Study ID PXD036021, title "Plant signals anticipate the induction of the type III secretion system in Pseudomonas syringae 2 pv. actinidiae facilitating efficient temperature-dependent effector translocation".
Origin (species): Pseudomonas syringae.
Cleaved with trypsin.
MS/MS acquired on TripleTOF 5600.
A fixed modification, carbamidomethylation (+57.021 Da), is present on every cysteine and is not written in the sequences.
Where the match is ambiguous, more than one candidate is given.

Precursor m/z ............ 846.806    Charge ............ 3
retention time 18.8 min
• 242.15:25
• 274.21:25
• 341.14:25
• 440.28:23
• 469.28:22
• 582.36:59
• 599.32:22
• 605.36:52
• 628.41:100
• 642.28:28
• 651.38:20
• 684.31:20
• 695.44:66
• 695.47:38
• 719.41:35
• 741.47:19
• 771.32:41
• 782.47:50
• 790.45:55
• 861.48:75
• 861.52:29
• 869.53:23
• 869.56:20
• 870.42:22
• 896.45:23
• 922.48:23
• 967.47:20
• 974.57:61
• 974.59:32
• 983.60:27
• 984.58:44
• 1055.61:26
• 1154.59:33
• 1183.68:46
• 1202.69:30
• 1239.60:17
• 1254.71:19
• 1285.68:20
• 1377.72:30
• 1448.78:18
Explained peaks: {"242.15": "b2", "469.28": "b4", "582.36": "b5", "605.36": "y5", "695.44": "b6", "719.41": "y6", "782.47": "b7", "790.45": "y7", "861.48": "y8", "861.52": "b8-H2O", "922.48": "y19²⁺", "974.57": "y9", "1055.61": "y10-H2O", "1202.69": "y11"}
Match: LQVQLISPGGQSGAEVIAANPTLKF
Reliability: fairly high, 90%
Elemental formula: C114H188N30O35; Monoisotopic mass: 2537.3853 Da; Matched intensity: 45%; Cleavages seen: 11 of 24; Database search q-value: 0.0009; Observed mass: 2537.396 Da